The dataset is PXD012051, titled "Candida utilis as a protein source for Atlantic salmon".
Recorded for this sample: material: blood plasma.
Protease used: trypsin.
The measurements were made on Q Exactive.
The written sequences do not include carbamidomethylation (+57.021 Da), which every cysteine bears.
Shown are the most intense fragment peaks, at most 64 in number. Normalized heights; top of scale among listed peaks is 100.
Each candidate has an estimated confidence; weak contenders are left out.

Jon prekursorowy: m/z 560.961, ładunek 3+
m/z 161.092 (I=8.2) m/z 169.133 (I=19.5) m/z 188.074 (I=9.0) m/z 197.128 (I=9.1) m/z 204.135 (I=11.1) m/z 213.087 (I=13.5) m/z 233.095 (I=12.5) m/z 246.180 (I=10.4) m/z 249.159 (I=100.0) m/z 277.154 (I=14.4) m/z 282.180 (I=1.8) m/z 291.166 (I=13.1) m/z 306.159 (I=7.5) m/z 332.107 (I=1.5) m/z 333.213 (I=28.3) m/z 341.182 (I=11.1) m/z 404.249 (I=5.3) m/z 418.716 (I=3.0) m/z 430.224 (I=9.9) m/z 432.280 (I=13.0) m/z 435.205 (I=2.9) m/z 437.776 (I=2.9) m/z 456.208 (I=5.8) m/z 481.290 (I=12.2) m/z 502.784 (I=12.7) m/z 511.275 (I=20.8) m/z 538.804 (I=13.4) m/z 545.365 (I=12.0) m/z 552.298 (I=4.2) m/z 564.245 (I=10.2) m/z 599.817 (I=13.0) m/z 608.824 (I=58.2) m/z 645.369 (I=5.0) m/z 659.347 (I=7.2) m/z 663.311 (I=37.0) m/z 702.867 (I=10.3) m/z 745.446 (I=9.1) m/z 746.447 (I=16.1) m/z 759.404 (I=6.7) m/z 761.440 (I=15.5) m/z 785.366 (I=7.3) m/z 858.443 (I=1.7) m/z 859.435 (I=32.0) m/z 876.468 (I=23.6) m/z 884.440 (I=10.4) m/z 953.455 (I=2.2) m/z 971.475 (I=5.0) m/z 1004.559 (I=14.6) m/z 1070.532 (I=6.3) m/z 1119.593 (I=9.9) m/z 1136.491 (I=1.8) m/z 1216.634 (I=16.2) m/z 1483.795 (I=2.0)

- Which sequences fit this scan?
  YLSTPDKDTDIVSVK
Confidence: confident, 99%
Next best: n/a

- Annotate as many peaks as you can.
  internal PD = 213.09; y2 = 246.18; a2 = 249.16; b2 = 277.15; internal DTD = 332.11; y3 = 333.21; internal PDK = 341.18; y8-NH3²⁺ = 430.22; y4 = 432.28; internal PDKD = 456.21; y9²⁺ = 502.78; y5 = 545.37; y11-H2O²⁺ = 599.82; y11²⁺ = 608.82; y12²⁺ = 659.35; y13²⁺ = 702.87; y14²⁺ = 759.40; y7 = 761.44; y8-NH3 = 859.44; y8 = 876.47; y9 = 1004.56; y10 = 1119.59; y11 = 1216.63

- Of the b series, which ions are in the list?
  b2.

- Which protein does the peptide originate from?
  Apolipoprotein B-100 (apoba, A0A1S3SQ44), residues 4005 to 4019.

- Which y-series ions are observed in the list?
  y2, y3, y4, y5, y7, y8, y9, y10, y11, y12, y13 and y14.